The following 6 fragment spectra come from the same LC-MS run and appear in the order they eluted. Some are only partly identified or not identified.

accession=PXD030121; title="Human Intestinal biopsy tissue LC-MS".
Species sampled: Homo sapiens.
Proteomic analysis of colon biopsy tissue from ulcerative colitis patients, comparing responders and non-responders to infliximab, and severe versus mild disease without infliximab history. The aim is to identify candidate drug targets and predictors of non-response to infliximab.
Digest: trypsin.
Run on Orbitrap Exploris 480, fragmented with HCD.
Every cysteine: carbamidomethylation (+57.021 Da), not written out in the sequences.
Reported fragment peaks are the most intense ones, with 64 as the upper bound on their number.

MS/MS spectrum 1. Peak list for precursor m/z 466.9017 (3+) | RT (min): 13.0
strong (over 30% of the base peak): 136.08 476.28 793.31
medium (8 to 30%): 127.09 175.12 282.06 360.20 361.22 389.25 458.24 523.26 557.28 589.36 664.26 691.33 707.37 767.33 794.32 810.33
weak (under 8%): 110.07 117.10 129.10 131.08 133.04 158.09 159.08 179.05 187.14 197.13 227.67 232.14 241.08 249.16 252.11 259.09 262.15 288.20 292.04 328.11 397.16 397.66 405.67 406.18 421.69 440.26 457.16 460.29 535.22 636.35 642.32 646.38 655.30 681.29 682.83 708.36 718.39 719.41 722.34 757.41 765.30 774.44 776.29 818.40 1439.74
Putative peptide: K(+43.01)NHEEEISTLR
Certainty: 80%
Other candidates: (+43.01)-KNHEEEISTLR 5%
Too few site-determining ions to place the modification firmly.
Protein match: Keratin, type I cytoskeletal 19 (KRT19, P08727)
Fragment ions for the first candidate:
- Imm-H, 110.07
- y1-NH3, 158.09
- y1, 175.12
- int(EE-H2O), 241.08
- int(NH), 252.11
- int(EE), 259.09
- y2, 288.20
- y3, 389.25
- b6-NH3 2+, 397.16
- b6 2+, 405.67
- b3-NH3, 406.18
- y4, 476.28
- b4-NH3, 535.22
- y9 2+, 557.28
- y5, 589.36
- b5-NH3, 664.26
- b5, 681.29
- b6-NH3, 793.31
- b6, 810.33

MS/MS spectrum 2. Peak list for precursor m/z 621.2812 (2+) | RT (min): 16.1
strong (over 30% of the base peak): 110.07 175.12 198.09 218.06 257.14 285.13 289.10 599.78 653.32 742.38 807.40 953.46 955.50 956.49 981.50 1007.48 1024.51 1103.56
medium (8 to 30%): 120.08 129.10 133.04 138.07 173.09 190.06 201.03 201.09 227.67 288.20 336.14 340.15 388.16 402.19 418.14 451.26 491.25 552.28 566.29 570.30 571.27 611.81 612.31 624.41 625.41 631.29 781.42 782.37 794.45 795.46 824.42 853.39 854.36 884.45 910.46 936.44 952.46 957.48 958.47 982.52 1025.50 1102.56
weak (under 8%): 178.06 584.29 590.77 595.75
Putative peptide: GCAEK(+43.01)SDYIR
Certainty: 90%
Protein match: Mesencephalic astrocyte-derived neurotrophic factor (MANF, P55145)
Fragment ions:
- Imm-C(cam), 133.04
- y1, 175.12
- a2, 190.06
- b2, 218.06
- y2, 288.20
- b3, 289.10
- b4, 418.14
- y3, 451.26
- y4, 566.29
- y5, 653.32
- y6-NH3, 807.40
- y6, 824.42
- y7-NH3, 936.44
- y7, 953.46
- y8-NH3, 1007.48
- y8, 1024.51

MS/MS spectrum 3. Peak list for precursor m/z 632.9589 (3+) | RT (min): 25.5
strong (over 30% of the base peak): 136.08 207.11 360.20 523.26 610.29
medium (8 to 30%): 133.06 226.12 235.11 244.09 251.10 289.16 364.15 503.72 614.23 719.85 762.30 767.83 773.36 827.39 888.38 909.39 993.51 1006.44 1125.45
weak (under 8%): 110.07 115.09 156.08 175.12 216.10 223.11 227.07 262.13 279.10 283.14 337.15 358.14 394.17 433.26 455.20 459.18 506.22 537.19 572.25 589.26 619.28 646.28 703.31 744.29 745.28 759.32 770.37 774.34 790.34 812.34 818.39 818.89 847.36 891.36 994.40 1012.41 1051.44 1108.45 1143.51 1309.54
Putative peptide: DQNTPVVHPPPTPGSCGH
Certainty: 99%
Protein match: Olfactomedin-4 (OLFM4, Q6UX06)
Fragment ions:
- Imm-H, 110.07
- y1, 156.08
- a2, 216.10
- b2-NH3, 227.07
- b2, 244.09
- b3, 358.14
- int(PVVH), 433.26
- y9 2+, 455.20
- b4, 459.18
- y10 2+, 503.72
- y11 2+, 572.25
- y6, 614.23
- y14 2+, 719.85
- y15 2+, 770.37
- y8, 812.34
- y16-H2O 2+, 818.39
- y16-NH3 2+, 818.89
- y16 2+, 827.39
- y9, 909.39
- y10, 1006.44
- y11, 1143.51

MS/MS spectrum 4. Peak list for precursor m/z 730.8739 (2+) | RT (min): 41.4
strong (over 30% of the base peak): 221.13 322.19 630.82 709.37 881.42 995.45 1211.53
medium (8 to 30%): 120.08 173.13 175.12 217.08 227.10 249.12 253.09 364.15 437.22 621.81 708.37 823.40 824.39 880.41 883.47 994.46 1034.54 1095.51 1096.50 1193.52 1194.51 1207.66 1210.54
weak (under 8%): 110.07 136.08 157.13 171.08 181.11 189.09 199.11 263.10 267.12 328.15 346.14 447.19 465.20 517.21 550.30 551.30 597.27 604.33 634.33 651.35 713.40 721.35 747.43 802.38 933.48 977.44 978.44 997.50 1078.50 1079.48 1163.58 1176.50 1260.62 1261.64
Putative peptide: SLPETGELDSATLK
Certainty: 80%
Fragment ions:
- a2, 173.13
- y12-H2O 2+, 621.81
- y12 2+, 630.82
- y6, 634.33
- y7, 747.43
- y9, 933.48
- y10, 1034.54
- y11, 1163.58
- y12, 1260.62

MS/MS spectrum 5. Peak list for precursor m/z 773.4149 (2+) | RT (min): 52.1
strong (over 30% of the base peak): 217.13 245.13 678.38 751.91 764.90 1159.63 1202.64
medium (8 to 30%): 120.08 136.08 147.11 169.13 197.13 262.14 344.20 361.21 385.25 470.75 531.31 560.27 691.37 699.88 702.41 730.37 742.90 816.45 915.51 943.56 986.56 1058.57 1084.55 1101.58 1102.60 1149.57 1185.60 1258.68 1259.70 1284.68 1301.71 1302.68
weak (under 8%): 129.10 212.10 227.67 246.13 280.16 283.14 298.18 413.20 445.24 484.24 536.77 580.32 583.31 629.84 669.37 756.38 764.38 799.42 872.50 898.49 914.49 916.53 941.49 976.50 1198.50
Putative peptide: FPVTDAVNK(+43.01)GLVDK
Certainty: 90%
Protein match: Plectin (PLEC, Q15149)
Fragment ions:
- Imm-F, 120.08
- y1-H2O, 129.10
- y1, 147.11
- int(PV-CO), 169.13
- int(PV), 197.13
- a2, 217.13
- b2, 245.13
- y2, 262.14
- int(PVT-H2O), 280.16
- int(PVT), 298.18
- b3, 344.20
- y3, 361.21
- int(PVTD), 413.20
- b4, 445.24
- int(PVTDA), 484.24
- y5, 531.31
- b10 2+, 536.77
- b5, 560.27
- y13-NH3 2+, 691.37
- y13 2+, 699.88
- y6, 702.41
- b7, 730.37
- precursor-NH3 2+, 764.90
- y7-NH3, 799.42
- y7, 816.45
- y8-NH3, 898.49
- y8, 915.51
- y9, 986.56
- y10-NH3, 1084.55
- y10, 1101.58
- y11-NH3, 1185.60
- y11, 1202.64
- b12, 1284.68
- y12, 1301.71

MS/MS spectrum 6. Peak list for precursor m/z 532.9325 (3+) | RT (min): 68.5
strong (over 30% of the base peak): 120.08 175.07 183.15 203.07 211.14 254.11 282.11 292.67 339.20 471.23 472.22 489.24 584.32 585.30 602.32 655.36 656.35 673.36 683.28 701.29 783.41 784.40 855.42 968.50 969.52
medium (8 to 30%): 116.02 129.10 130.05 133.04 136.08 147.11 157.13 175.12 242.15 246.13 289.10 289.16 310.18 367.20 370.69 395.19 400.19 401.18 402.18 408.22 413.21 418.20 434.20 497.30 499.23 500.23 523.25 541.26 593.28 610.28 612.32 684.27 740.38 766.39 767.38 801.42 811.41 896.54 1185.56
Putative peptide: no confident match